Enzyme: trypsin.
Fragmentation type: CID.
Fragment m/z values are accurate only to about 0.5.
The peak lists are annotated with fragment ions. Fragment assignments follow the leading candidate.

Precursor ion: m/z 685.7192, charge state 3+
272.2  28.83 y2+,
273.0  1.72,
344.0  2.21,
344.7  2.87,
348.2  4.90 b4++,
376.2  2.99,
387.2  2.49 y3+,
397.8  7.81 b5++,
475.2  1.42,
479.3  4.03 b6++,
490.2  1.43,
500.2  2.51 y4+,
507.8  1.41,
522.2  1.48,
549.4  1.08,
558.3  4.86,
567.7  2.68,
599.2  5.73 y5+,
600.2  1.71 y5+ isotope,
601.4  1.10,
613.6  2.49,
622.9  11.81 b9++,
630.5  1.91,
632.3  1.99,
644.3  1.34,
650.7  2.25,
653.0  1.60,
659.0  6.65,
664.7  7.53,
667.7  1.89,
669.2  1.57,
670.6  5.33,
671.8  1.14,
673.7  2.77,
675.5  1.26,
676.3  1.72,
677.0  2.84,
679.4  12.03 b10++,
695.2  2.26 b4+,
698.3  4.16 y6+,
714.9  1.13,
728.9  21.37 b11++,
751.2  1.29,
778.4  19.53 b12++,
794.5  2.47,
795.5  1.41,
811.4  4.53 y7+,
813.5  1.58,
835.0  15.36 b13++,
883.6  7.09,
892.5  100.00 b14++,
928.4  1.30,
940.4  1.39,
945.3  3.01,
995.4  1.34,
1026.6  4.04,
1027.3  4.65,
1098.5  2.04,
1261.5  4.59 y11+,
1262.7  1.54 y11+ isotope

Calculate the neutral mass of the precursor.
By the relation M = (m/z − 1.00728) × 3, M is 2054.136 Da.

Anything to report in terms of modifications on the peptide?
Yes. Present: a TMT 6/10/11-plex tag on the N-terminus.

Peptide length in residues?
The peptide is 16 residues long.

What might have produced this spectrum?
(tmt)-TLNHVYGTELVVLDPR
Match confidence: very strong, 99%

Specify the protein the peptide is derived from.
Melanoma-associated antigen E1 (Magee1, Q6PCZ4), residues 754 to 769.

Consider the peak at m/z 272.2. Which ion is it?
The ion at m/z 272.2 is y2+, corresponding to the last 2 residues (PR), charge 1+.

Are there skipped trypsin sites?
No.

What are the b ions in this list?
b4, b5, b6, b9, b10, b11, b12, b13 and b14.